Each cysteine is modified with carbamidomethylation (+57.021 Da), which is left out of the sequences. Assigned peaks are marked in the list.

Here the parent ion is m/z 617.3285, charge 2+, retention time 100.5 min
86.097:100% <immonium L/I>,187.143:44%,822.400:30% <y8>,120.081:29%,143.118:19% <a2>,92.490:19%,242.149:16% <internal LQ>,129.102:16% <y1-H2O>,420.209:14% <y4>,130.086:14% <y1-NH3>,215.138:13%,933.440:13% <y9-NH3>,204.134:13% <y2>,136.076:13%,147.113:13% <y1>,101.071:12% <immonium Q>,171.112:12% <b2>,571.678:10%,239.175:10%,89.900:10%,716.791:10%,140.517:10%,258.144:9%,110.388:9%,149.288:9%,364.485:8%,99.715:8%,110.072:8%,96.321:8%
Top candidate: GLLQALSMSEGK (0.90)
Mods: none | Chemical formula: C52H92N14O18S | Calculated mass: 1232.6435 Da | Precursor mass error: -0.8 ppm | Matched intensity: 54% | Backbone bonds with an ion: 5 of 11 | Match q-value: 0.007 | Organism: Sparus aurata | Observed mass: 1232.642 Da

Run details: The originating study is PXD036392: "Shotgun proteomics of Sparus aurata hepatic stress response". The biological material was derived from Sparus aurata. Experimental condition: material: liver; trial: overcrowding; time: 54 days. Protein digestion was performed with trypsin. MS instrument: Q Exactive.